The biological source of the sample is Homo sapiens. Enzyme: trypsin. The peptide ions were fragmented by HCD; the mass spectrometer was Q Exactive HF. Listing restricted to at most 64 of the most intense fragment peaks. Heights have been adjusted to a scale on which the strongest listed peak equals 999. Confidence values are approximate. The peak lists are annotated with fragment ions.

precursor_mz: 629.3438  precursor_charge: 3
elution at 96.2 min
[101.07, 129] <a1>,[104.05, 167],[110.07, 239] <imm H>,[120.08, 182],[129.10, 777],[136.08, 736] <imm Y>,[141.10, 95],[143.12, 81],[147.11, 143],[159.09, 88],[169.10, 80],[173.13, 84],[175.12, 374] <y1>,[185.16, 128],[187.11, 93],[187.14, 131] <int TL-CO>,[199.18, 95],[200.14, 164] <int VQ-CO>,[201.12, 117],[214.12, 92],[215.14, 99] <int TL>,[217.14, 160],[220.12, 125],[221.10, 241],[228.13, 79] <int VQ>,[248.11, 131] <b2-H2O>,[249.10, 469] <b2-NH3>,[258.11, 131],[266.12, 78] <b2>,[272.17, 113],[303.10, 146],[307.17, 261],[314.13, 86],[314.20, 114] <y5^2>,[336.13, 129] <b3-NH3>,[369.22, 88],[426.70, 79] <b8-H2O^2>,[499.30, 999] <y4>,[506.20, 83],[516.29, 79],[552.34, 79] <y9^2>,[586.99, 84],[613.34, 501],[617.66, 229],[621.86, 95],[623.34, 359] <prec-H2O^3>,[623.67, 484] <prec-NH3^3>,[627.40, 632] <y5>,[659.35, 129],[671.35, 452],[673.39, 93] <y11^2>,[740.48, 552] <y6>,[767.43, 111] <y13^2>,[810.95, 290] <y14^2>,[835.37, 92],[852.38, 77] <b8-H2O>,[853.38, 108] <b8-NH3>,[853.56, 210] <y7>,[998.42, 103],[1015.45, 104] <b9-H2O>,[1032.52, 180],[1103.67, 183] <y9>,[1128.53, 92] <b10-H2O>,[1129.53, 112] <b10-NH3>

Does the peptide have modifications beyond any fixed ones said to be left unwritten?
No reportable modification.

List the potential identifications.
QHSSTLESYLIKPVQR
Estimated probability: 0.99

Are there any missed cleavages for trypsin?
No site was missed.

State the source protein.
Rho guanine nucleotide exchange factor TIAM2 (TIAM2, Q8IVF5), residues 1236 to 1251.